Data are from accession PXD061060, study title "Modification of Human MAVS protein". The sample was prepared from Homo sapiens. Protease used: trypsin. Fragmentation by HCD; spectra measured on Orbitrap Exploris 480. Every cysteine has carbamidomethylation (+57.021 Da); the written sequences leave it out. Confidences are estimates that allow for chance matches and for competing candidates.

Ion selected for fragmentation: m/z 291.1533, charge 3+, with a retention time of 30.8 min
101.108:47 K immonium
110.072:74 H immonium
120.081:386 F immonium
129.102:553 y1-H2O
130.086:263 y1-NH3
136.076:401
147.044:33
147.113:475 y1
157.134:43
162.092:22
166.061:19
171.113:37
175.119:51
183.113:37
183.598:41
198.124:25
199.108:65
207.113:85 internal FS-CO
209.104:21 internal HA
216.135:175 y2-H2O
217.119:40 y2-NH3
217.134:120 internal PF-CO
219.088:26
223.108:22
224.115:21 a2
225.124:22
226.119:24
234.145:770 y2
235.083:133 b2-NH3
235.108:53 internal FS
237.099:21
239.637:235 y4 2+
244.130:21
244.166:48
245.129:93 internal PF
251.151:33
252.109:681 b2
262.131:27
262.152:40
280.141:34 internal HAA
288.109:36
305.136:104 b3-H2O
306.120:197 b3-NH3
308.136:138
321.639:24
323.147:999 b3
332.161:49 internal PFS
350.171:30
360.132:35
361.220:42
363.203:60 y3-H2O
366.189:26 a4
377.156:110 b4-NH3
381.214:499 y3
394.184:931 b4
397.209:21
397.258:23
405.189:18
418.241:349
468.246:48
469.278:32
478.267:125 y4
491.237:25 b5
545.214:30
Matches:
  NHAAPFSK (confident)
Precursor mass error: +3.7 ppm | Bonds covered: 6 of 7 | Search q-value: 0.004 | Observed mass: 870.438 Da